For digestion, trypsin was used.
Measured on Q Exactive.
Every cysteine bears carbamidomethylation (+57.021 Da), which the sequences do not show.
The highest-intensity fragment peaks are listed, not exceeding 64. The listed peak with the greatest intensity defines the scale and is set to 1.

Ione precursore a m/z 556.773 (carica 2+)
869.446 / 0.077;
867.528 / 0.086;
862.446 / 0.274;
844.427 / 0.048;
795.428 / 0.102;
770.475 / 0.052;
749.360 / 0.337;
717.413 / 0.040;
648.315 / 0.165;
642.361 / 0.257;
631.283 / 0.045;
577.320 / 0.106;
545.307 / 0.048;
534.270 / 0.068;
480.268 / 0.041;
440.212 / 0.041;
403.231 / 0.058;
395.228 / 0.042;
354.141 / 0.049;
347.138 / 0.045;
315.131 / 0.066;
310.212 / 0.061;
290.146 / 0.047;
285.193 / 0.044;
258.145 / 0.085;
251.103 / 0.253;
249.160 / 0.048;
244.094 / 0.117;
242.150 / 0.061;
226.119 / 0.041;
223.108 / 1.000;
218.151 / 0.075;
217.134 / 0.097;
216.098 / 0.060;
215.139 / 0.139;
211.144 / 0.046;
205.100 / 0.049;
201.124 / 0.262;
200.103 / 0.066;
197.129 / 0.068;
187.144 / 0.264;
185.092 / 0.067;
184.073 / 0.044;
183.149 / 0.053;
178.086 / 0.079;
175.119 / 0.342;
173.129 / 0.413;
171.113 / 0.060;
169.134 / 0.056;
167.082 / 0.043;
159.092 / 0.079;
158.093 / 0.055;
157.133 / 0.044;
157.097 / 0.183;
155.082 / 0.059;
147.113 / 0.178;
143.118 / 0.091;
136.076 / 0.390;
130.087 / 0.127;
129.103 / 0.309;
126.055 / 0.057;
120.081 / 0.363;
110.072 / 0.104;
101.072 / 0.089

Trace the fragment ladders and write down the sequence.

The precursor ion (m/z 556.773, charge 2+) has a neutral mass of 1111.531 Da.

Stepping through the y ions from the C-terminus, beginning from water plus a proton (19.018):
y1 175.119: +156.101 = R
y2 290.146: +115.027 = D
y3 403.231: +113.085 = L/I
y4 534.270: +131.039 = M
y5 648.315: +114.045 = N
y6 749.360: +101.045 = T
y7 862.446: +113.086 = L/I
From the final y ion to the whole peptide (MH+): 250.09 = a mass that would fit S + Y

From these steps alone: {250.09}LTNMLDR. Mass does not tell L from I, so L stands for either.

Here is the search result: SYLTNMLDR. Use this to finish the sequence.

SY accounts for the 250.09 gap (calc. 250.095).
Calculated mass 1111.533 Da; observed 1111.531 Da.

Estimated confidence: 0.99
Ions assigned: 223.108: a2, 136.076: immonium Y, 175.119: y1, 749.360: y6, 862.446: y7, 251.103: b2, 648.315: y5, 534.270: y4, 403.231: y3, 158.093: y1-NH3, 844.427: y7-H2O, 290.146: y2, 631.283: y5-NH3, 347.138: internal TNM